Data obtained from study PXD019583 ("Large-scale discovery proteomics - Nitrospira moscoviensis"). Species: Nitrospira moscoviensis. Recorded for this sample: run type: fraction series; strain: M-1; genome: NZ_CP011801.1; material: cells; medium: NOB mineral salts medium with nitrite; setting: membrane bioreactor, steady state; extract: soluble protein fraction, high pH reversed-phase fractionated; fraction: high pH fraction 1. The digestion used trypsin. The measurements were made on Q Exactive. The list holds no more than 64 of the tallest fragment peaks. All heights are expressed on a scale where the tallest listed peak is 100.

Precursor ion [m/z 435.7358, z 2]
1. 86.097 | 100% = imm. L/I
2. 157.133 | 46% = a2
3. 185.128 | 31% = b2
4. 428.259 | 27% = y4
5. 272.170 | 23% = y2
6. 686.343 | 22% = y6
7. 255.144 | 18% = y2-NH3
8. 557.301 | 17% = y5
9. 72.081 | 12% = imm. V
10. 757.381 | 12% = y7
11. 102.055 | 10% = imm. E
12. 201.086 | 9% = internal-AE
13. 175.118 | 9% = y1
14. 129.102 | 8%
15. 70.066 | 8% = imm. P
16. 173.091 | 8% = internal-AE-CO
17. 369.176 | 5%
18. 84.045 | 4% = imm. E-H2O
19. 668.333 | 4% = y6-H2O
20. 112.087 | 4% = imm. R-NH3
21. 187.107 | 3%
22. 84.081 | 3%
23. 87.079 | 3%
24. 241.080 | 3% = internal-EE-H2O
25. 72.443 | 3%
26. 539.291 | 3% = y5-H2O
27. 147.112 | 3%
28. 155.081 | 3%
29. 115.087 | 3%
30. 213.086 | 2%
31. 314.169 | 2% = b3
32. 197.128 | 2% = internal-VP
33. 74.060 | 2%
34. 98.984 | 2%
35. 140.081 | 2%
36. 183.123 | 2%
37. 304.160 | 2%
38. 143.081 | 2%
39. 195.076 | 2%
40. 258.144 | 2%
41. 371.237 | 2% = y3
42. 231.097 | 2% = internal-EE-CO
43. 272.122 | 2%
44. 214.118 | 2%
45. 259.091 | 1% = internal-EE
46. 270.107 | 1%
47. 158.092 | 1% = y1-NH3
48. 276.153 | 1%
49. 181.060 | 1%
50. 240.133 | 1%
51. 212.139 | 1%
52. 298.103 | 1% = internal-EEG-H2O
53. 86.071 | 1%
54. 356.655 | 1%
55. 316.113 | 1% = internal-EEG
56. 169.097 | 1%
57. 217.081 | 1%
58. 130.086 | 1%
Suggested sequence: LAEEGVPR
Certainty: secure
Molecular formula: C37H63N11O13
Monoisotopic mass: 869.4607 Da
Explained intensity: 85%
Backbone bonds with an ion: 7 of 7
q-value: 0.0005
Source protein: Putative 2,5-diketo-D-gluconic acid reductase (NITMOv2_2022, A0A0K2GC65)
Location: 61-68
Neutral mass: 869.457 Da
Residues whose order the peaks leave open: none